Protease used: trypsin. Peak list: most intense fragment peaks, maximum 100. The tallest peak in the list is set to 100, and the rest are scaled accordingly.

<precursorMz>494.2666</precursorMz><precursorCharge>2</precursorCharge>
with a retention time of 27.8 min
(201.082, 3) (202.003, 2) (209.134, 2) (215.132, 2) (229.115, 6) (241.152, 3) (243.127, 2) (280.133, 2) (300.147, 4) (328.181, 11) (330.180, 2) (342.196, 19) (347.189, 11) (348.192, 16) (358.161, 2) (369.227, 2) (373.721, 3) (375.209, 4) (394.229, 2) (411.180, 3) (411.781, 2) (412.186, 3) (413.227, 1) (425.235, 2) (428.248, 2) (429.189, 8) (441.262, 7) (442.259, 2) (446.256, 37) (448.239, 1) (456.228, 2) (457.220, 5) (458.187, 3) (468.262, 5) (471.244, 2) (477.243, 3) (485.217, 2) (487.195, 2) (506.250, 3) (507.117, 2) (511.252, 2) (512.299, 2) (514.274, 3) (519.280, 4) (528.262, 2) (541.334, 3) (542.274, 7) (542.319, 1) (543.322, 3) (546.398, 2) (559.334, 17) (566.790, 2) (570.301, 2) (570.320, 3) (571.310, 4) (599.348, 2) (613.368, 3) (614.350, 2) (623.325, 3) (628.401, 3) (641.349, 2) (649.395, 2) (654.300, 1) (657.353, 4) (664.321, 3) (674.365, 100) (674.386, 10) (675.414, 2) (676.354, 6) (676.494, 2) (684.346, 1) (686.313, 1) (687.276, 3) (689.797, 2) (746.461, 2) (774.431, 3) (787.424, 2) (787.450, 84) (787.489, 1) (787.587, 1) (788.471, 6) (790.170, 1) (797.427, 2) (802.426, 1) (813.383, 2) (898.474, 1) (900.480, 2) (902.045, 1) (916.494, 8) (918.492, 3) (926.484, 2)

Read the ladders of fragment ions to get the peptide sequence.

A neutral mass of 986.519 Da follows from the precursor at m/z 494.2666 with charge 2+.

Series: y; read from: C-terminus; start: water plus a proton (19.018):
y ion 347.189: +328.171 = a stretch that the mass alone does not identify
y ion 446.256: +99.067 = V
y ion 559.334: +113.078 = L/I
y ion 674.365: +115.031 = D
y ion 787.450: +113.085 = L/I
y ion 916.494: +129.044 = E
Mass difference, last y ion to MH+: 71.03 = A

b series, N-terminal end first, starting from the mass of a proton (1.007):
b2 201.082: +200.075 = a gap that fits A + E (order open)
b4 429.189: +228.107 = a gap that fits D + L/I, or E + V, or M + P (order open)
b5 542.274: +113.085 = L/I
b6 641.349: +99.075 = V
Spacing between the final b ion and MH+ minus water: 328.17 = a stretch that the mass alone does not identify

The steps fix AELDLV<gap 328.171>, where a mass stands for residues that they leave open. Each L may be isoleucine.

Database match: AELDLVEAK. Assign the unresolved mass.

328.171 = EAK (calculated 328.175)
The peptide's calculated mass is 986.528 Da.

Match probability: 99%
Explained peaks:
* 201.082 = b2
* 229.115 = internal-LD
* 328.181 = internal-DLV
* 342.196 = internal-LDL
* 347.189 = y3
* 394.229 = y7^2
* 411.180 = b4-H2O
* 428.248 = y4-H2O
* 429.189 = b4
* 446.256 = y4
* 471.244 = internal-ELDL
* 541.334 = y5-H2O
* 542.274 = b5
* 542.319 = y5-NH3
* 559.334 = y5
* 623.325 = b6-H2O
* 641.349 = b6
* 657.353 = y6-NH3
* 674.365 = y6
* 787.450 = y7
* 898.474 = y8-H2O
* 916.494 = y8